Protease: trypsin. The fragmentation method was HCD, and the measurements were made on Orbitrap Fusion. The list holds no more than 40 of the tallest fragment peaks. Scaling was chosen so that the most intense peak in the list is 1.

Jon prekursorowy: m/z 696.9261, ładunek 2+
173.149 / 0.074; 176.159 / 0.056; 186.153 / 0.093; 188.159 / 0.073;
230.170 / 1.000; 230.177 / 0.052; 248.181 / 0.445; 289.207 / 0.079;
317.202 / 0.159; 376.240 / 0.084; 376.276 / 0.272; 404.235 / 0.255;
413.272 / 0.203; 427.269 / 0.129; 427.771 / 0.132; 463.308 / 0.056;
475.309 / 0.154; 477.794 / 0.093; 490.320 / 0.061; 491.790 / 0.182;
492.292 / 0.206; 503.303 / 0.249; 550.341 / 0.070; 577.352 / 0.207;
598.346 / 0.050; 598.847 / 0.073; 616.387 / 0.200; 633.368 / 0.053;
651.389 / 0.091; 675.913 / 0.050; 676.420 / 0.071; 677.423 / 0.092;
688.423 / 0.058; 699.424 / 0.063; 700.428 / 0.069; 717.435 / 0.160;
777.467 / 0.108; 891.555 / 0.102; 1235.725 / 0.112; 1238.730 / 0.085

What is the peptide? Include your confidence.
[TMT6plex]-SSVLTVSNK[TMT6plex], 99%

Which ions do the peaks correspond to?
y(1) 376.276
y(2) 490.320
y(3) 577.352
y(4) 676.420
y(5) 777.467
b(1) 317.202
b(2) 404.235
b(3) 503.303
b(4) 616.387
b(5) 717.435
b(5)-H2O 699.424
a(1) 289.207
a(2) 376.240
a(3) 475.309
whole tag 230.170

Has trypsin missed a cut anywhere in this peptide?
None.

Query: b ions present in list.
b1, b2, b3, b4 and b5.

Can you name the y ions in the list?
y1, y2, y3, y4 and y5.

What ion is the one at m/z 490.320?
The ion observed at m/z 490.320 is y(2). It represents the last 2 residues (NK), charge 1+.